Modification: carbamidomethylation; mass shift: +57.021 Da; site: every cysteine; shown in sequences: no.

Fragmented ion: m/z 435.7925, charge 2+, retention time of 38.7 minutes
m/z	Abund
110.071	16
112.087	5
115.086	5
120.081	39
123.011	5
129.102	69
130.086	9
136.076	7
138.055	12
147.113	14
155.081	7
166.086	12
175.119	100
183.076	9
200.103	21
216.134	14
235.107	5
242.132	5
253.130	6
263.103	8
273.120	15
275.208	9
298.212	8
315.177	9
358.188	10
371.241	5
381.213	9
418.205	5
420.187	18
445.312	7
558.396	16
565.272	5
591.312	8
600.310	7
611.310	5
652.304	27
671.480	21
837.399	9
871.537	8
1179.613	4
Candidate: AQIIAVKK, probability 0.99
PTMs: none; Formula: C40H75N11O10; Explained intensity: 30%; Backbone bonds with an ion: 5 of 7; Peptide ends: one end was not made by the enzyme; Stretches of unproven order: A1-Q2, A5-V6
Annotated peaks: 129.102 = y1-H2O; 130.086 = y1-NH3; 147.113 = y1; 183.076 = b2-NH3; 200.103 = b2; 275.208 = y2; 445.312 = y4; 558.396 = y5; 671.480 = y6

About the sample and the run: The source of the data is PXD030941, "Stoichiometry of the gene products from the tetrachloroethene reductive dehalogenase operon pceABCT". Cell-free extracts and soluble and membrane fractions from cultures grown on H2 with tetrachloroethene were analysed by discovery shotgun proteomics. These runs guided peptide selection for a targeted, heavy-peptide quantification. Sonication lysis, ultracentrifugation into soluble and membrane fractions, RapiGest, reduction/alkylation, Trypsin/LysC digestion, C18 stage tip; nanoLC C18 150 min gradient on Orbitrap Exploris 480, DDA top10 HCD. Digestion protease: trypsin. The spectra were recorded on Orbitrap Exploris 480.